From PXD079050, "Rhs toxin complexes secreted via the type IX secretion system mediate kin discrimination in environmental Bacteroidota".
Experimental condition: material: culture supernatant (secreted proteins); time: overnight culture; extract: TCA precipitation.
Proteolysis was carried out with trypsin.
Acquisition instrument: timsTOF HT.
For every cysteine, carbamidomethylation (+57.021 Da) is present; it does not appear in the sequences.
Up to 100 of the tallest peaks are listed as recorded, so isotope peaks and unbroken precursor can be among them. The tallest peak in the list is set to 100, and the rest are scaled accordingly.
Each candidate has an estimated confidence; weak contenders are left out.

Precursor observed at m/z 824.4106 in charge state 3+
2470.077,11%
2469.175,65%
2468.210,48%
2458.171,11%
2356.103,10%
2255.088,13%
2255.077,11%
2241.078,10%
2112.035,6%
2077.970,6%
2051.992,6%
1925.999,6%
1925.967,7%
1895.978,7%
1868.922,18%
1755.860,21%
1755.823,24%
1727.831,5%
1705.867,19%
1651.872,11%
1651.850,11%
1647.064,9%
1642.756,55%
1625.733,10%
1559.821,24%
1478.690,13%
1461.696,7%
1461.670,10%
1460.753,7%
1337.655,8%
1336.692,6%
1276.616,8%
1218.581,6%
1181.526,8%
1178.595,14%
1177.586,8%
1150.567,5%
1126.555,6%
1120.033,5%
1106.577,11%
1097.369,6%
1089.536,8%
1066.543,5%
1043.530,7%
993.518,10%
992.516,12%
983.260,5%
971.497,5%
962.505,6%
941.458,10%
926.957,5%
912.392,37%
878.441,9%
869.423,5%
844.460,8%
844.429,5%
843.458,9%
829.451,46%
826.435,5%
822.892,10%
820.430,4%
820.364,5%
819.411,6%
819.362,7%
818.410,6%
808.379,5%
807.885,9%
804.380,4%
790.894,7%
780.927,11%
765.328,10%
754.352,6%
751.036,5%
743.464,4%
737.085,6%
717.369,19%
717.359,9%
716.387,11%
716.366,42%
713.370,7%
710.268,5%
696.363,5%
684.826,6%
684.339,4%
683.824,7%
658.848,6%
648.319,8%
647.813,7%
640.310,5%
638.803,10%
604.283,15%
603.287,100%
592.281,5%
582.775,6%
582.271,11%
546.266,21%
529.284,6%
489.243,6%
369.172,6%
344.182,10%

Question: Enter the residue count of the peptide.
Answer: Length: 23 residues.

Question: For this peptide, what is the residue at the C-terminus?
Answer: R, that is, arginine.

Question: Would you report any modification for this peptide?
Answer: Yes. Present: oxidation on M1.

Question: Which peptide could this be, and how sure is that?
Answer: M[Oxidation]KDPNYFPATIANYILGGGGEAR
ID confidence: confident
Competing matches: none found

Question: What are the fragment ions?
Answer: 489.243 = y5, 546.266 = y6, 603.287 = y7, 716.366 = y8, 829.451 = y9, 992.516 = y10, 1106.577 = y11, 1177.586 = y12, 696.363 = y14^2, 1559.821 = y16, 765.328 = b6, 912.392 = b7, 1181.526 = b10, 647.813 = b11^2, 1642.756 = b14, 1755.823 = b15, 878.441 = b15^2, 1868.922 = b16, 1925.967 = b17, 1089.536 = y11-17, 582.271 = b10-18^2, 1276.616 = b11-18, 638.803 = b11-18^2, 1461.670 = b13-18, 1625.733 = b14-17, 869.423 = b15-18^2, 818.410 = precursor-18^3, 582.775 = b10-18^2 iso1, 648.319 = b11^2 iso1, 717.369 = y8 iso1, 993.518 = y10 iso1

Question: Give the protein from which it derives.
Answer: Insulinase family protein (D1631_15240, A0A3M7TJA9), residues 286 to 308; the same sequence is also encoded elsewhere (other genes: 1).

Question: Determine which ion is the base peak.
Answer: The ion y7 accounts for m/z 603.287: the last 7 residues (GGGGEAR), charge 1+.